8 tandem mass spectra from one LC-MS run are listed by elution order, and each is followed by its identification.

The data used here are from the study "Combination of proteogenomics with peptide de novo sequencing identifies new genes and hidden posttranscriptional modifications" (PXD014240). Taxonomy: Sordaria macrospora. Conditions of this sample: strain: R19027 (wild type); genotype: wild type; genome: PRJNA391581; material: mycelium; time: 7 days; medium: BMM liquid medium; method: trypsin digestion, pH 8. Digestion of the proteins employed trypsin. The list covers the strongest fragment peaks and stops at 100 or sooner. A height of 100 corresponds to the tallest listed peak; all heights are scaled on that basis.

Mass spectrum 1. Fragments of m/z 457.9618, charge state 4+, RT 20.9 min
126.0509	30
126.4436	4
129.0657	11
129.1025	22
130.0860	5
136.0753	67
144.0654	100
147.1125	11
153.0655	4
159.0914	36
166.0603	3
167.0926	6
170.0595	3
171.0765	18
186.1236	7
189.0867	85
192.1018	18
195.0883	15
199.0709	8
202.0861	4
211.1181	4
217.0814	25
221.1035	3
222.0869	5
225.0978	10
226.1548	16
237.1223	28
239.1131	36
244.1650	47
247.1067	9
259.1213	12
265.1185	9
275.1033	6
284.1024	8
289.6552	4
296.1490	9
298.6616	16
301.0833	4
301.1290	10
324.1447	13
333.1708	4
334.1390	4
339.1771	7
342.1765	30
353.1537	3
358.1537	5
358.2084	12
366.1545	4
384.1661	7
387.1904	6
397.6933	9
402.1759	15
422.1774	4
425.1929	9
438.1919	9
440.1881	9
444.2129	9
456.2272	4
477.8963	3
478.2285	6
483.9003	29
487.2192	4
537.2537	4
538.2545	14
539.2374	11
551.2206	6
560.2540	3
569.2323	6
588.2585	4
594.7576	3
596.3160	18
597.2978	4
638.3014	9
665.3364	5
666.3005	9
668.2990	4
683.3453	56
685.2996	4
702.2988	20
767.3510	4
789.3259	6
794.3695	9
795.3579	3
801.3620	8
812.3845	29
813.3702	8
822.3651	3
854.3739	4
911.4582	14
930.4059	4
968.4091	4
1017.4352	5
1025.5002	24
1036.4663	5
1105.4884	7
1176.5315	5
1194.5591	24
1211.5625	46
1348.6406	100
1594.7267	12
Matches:
#1 DTYTHWNVESHTNPK [confident, 99%]
Organism: Sordaria macrospora; Observed mass: 1827.818 Da
Ion assignments: y1-H2O (129.10), y1-NH3 (130.09), immonium Y (136.08), y1 (147.11), immonium W (159.09), a2 (189.09), b2-H2O (199.07), int(TH-CO) (211.12), b2 (217.08), int(TH-H2O) (221.10), int(SH) (225.10), y2-H2O (226.15), int(TY-CO) (237.12), int(TH) (239.11), y2 (244.17), int(TY-H2O) (247.11), int(TY) (265.12), y5-H2O²⁺ (289.66), int(HW-CO) (296.15), y5²⁺ (298.66), int(WN) (301.13), int(HW) (324.14), y6-H2O²⁺ (333.17), y6²⁺ (342.18), int(HTN) (353.15), y3 (358.21), int(YTH-H2O) (384.17), y7-H2O²⁺ (397.69), int(YTH) (402.18), int(THW) (425.19), int(SHTN) (440.19), y8²⁺ (456.23), y12³⁺ (483.90), int(HWNV) (537.25), y13³⁺ (538.25), int(THWN) (539.24), int(YTHW) (588.26), y5 (596.32), y6-H2O (665.34), y11-NH3²⁺ (666.30), y6 (683.35), y7-H2O (794.37), y7-NH3 (795.36), y7 (812.38), y8 (911.46), b8 (1017.44), y9 (1025.50), y10-NH3 (1194.56), y11 (1348.64), y13-H2O (1594.73)

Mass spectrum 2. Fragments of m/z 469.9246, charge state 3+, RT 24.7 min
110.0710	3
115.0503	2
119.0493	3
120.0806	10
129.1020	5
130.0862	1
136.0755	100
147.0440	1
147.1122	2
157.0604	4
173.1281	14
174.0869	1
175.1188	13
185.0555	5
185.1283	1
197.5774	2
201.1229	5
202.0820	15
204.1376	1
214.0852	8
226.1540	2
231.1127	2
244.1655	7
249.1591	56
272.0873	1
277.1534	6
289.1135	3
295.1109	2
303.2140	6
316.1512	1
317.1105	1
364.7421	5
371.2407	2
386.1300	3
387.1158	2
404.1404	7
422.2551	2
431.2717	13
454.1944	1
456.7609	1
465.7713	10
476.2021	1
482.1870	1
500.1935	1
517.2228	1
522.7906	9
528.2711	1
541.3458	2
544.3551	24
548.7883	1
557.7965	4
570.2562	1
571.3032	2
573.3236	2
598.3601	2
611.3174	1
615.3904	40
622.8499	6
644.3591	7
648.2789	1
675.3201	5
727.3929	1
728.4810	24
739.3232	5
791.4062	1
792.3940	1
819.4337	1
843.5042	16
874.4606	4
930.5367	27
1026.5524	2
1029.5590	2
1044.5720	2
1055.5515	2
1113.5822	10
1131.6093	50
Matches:
#1 YLSNSDLALQKR [confident, 99%]
Organism: Sordaria macrospora; Observed mass: 1406.752 Da
Ion assignments: immonium Y (136.08), int(LS-CO) (173.13), int(SN-CO) (174.09), y1 (175.12), int(LA) (185.13), int(LS) (201.12), int(SN) (202.08), a2 (249.16), b2 (277.15), int(SNS) (289.11), y2 (303.21), int(SDL) (316.15), int(NSD) (317.11), y6²⁺ (364.74), int(SNSD) (404.14), y7²⁺ (422.26), y3 (431.27), y8-H2O²⁺ (456.76), y8²⁺ (465.77), y9²⁺ (522.79), y4 (544.36), y10-NH3²⁺ (557.80), y5-NH3 (598.36), y5 (615.39), y11²⁺ (622.85), y6 (728.48), y7 (843.50), y8 (930.54), y9 (1044.57), y10 (1131.61)

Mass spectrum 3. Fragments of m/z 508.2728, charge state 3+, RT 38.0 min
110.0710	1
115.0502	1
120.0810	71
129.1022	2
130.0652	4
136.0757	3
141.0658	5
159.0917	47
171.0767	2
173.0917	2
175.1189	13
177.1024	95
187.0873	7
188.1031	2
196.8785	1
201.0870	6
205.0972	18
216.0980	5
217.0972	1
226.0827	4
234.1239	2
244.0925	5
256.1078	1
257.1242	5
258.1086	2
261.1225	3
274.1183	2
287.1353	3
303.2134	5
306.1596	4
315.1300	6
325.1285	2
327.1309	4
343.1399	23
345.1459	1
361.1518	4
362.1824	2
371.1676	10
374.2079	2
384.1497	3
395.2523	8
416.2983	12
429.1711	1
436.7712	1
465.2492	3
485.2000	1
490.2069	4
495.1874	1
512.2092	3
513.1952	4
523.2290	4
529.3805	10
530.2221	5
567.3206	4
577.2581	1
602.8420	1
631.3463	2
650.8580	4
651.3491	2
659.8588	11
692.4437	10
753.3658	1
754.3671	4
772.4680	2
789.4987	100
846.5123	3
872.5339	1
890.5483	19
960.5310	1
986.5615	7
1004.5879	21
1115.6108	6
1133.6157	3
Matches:
#1 GFGGAENTPYILKR [confident, 99%]
Organism: Sordaria macrospora; Observed mass: 1521.797 Da
Ion assignments: int(GG) (115.05), immonium F (120.08), immonium Y (136.08), int(AE-CO) (173.09), y1 (175.12), a2 (177.10), b2-H2O (187.09), int(NT-CO) (188.10), int(AE) (201.09), b2 (205.10), int(NT) (216.10), int(EN-H2O) (226.08), a3 (234.12), int(EN) (244.09), int(GAE) (258.11), int(PY) (261.12), y2 (303.21), int(AEN) (315.13), int(PYI) (374.21), y6²⁺ (395.25), y3 (416.30), y7-H2O²⁺ (436.77), y4 (529.38), y9²⁺ (567.32), y10²⁺ (602.84), y11²⁺ (631.35), y12-H2O²⁺ (650.86), y12-NH3²⁺ (651.35), y12²⁺ (659.86), y5 (692.44), y6-NH3 (772.47), y6 (789.50), y7-H2O (872.53), y7 (890.55), y8 (1004.59), y9-H2O (1115.61)

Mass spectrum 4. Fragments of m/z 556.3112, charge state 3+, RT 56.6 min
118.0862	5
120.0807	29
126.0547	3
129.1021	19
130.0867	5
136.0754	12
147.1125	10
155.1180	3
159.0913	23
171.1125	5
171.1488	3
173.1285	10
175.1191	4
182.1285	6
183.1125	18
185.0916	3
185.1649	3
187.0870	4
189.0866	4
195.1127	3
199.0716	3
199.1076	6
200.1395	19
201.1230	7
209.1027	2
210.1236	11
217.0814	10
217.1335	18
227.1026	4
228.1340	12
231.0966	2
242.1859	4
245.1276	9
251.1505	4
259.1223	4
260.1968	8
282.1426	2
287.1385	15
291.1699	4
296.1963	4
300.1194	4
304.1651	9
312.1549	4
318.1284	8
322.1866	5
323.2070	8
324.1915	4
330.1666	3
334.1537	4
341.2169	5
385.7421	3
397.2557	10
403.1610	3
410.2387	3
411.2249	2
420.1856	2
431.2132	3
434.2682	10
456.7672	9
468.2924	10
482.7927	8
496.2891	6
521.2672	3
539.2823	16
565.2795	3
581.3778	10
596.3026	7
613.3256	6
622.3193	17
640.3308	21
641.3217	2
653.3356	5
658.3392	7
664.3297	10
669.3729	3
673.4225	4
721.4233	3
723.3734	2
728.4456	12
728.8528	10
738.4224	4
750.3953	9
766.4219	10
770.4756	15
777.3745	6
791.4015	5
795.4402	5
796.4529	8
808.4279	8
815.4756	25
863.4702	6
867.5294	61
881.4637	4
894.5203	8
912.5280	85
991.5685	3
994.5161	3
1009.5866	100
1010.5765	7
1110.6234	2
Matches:
#1 QVISETPPSFLAHLK [confident, 99%]
Organism: Sordaria macrospora; Observed mass: 1665.912 Da
Ion assignments: immonium F (120.08), y1-H2O (129.10), y1-NH3 (130.09), y1 (147.11), int(TP-CO) (171.11), int(IS-CO) (173.13), int(IS-H2O) (183.11), int(PS) (185.09), int(SE-CO) (189.09), int(PP) (195.11), int(SE-H2O) (199.07), int(TP) (199.11), a2 (200.14), int(IS) (201.12), int(AH) (209.10), b2-H2O (210.12), int(SE) (217.08), b2 (228.13), int(ET) (231.10), y2-H2O (242.19), int(HL) (251.15), y2 (260.20), int(PPS) (282.14), int(SET-H2O) (300.12), int(ISE-H2O) (312.15), int(SET) (318.13), int(LAH) (322.19), b3-H2O (323.21), b3-NH3 (324.19), int(ISE) (330.17), b3 (341.22), y3 (397.26), b4-H2O (410.24), b4-NH3 (411.22), int(ISET) (431.21), y8²⁺ (456.77), y4 (468.29), y9-H2O²⁺ (496.29), b5-H2O (539.28), y5 (581.38), b6-H2O (640.33), int(PSFLAH) (653.34), b6 (658.34), y6 (728.45), y7 (815.48), y8-H2O (894.52), y8 (912.53), y9-H2O (991.57), y9 (1009.59), y10 (1110.62)

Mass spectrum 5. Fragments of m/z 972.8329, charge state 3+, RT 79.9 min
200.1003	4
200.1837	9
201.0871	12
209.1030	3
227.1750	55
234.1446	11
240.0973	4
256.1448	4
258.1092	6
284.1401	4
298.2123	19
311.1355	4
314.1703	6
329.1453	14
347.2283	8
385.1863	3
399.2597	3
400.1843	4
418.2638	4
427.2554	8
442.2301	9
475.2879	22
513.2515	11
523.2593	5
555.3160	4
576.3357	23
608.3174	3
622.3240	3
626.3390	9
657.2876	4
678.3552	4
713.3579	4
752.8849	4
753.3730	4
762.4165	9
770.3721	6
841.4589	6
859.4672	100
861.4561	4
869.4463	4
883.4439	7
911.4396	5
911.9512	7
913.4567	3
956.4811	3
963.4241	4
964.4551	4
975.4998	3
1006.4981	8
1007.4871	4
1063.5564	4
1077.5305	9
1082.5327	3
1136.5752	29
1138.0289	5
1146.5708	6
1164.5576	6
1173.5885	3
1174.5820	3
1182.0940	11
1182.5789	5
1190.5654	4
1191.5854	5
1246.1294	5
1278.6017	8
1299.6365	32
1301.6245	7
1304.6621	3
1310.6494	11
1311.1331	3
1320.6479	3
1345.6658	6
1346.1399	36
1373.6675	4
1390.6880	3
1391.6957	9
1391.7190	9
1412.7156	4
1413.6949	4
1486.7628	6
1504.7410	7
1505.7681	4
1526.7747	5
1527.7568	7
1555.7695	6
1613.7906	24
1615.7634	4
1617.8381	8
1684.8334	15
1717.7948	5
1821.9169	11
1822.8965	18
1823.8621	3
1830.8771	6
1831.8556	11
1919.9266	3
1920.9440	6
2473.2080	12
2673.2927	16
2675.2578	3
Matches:
#1 IIAEQAQELVHASNLYYNPWTGALSK [confident, 99%]
Organism: Sordaria macrospora; Observed mass: 2915.477 Da
Ion assignments: int(AE) (201.09), int(HA) (209.10), b2 (227.18), y2 (234.14), int(EQ-H2O) (240.10), int(PW-CO) (256.14), int(EQ) (258.11), int(PW) (284.14), b3 (298.21), int(AEQ-H2O) (311.14), int(IAE) (314.17), int(AEQ) (329.15), y3 (347.23), int(PWT) (385.19), a4 (399.26), int(AEQA) (400.18), y4 (418.26), b4 (427.26), int(IAEQ) (442.23), y5 (475.29), b5 (555.32), y6 (576.34), b11-NH3²⁺ (608.32), b14²⁺ (752.88), y7 (762.42), y8-H2O (841.46), y8 (859.47), b8 (883.44), y16²⁺ (911.44), y9-NH3 (956.48), y10 (1136.58), y11 (1299.64), y23-NH3²⁺ (1301.62), y24²⁺ (1345.67), y12 (1412.72), b14-H2O (1486.76), y13 (1526.77), y14 (1613.79), b15 (1617.84), y15 (1684.83), y16 (1821.92), y17 (1920.94), y22-NH3 (2473.21), y24-NH3 (2673.29)

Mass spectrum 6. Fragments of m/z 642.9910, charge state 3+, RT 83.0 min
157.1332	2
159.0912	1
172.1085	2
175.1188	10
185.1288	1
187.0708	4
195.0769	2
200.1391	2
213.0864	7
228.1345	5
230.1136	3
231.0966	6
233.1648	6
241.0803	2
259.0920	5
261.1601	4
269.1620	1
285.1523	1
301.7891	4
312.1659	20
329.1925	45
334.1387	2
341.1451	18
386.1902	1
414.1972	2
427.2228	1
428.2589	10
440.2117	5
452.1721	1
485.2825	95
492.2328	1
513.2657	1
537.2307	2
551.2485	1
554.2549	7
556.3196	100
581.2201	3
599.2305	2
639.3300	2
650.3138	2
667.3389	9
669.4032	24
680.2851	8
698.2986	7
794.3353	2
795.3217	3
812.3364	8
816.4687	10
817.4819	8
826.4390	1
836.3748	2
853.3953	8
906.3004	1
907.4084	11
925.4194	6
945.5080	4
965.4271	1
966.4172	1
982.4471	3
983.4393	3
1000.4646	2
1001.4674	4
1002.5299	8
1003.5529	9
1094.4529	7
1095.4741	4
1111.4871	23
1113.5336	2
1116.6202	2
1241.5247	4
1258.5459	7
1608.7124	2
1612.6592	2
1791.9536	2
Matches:
#1 EEPDQVNLGEFLAGVPGR [confident, 99%]
Organism: Sordaria macrospora; Observed mass: 1925.951 Da
Ion assignments: int(LA-CO) (157.13), y1 (175.12), int(LA) (185.13), int(GE) (187.07), int(QV-CO) (200.14), int(PD) (213.09), int(QV) (228.13), a2 (231.10), int(FL-CO) (233.16), b2-H2O (241.08), b2 (259.09), int(FL) (261.16), y3-NH3 (312.17), y3 (329.19), int(GEF) (334.14), int(PDQ) (341.15), int(NLGE) (414.20), y4 (428.26), int(PDQV) (440.21), y5 (485.28), int(PDQVN) (554.25), y6 (556.32), b5-H2O (581.22), b5 (599.23), int(PDQVNL) (667.34), y7 (669.40), b6-H2O (680.29), b6 (698.30), b7-H2O (794.34), b7-NH3 (795.32), b7 (812.34), y8 (816.47), b8-H2O (907.41), b8 (925.42), y9 (945.51), b9-NH3 (965.43), b9 (982.45), y10 (1002.53), b10-NH3 (1094.45), b10 (1111.49), b11-NH3 (1241.52), b11 (1258.55)

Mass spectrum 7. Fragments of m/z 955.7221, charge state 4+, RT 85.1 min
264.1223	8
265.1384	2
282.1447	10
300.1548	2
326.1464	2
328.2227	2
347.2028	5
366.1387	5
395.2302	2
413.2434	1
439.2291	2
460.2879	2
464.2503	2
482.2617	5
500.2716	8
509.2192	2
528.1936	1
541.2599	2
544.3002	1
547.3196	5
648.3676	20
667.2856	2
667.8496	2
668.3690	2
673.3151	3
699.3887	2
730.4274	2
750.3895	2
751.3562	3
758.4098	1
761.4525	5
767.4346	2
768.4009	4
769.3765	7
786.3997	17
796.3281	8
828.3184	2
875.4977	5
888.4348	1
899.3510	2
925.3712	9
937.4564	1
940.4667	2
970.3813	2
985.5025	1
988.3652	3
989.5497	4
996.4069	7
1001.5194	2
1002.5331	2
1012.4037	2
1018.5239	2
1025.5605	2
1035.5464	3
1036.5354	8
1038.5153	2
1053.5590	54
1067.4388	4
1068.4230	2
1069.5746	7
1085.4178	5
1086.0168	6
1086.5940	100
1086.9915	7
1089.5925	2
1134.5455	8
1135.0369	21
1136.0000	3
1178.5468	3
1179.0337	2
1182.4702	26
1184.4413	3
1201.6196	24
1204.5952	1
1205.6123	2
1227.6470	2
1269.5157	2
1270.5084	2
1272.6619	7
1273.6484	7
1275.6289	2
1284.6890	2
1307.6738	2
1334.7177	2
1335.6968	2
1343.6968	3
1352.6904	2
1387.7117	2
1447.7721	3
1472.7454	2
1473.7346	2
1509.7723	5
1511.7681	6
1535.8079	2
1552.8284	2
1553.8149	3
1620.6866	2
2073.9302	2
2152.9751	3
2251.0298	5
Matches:
#1 SPSSSLNLPAVPTTLSPPPGC(cam)SAEEAADPNNITSLTAR [confident, 99%]
Organism: Sordaria macrospora; Observed mass: 3818.859 Da
Ion assignments: int(SPP) (282.14), int(PTT) (300.15), int(PNN) (326.15), y3 (347.20), int(LSPP) (395.23), int(PTTL) (413.24), int(PNNI) (439.23), y4 (460.29), int(PTTLS) (500.27), int(PPPGC(cam)) (509.22), b6-H2O (541.26), y5 (547.32), y6 (648.37), b7 (673.32), a8 (758.41), y7 (761.45), b8-H2O (768.40), b8-NH3 (769.38), b8 (786.40), y8 (875.50), b10-NH3 (937.46), y9 (989.55), a11 (1025.56), b11-H2O (1035.55), b11-NH3 (1036.54), b11 (1053.56), y10-NH3 (1069.57), y21²⁺ (1086.02), y10 (1086.59), y22²⁺ (1134.55), y11 (1201.62), y12 (1272.66), b14-NH3 (1335.70), y13 (1343.70), b14 (1352.69), b15-H2O (1447.77), y14 (1472.75), b16-NH3 (1535.81), b16 (1552.83), y20 (2073.93), y21-H2O (2152.98), y22-NH3 (2251.03)

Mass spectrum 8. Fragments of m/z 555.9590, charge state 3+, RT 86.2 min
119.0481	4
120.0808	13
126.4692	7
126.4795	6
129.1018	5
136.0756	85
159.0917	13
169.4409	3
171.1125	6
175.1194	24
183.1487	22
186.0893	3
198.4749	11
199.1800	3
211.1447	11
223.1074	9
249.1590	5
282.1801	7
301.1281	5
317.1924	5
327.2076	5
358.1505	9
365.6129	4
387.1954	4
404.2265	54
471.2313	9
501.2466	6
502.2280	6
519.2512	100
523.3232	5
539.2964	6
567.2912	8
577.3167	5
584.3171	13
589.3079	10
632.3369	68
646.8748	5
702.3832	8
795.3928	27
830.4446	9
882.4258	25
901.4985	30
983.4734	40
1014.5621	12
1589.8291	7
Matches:
#1 LGWNIVTSYLDSAAR [confident, 99%]
Organism: Sordaria macrospora; Observed mass: 1664.855 Da
Ion assignments: immonium Y (136.08), immonium W (159.09), b2 (171.11), y1 (175.12), int(WN) (301.13), y3 (317.19), int(GWN) (358.15), y4-NH3 (387.20), y4 (404.23), b4 (471.23), y5-H2O (501.25), y5-NH3 (502.23), y5 (519.25), b5-NH3 (567.29), b5 (584.32), y11-H2O²⁺ (589.31), y6 (632.34), y7 (795.39), y8 (882.43), y9 (983.47)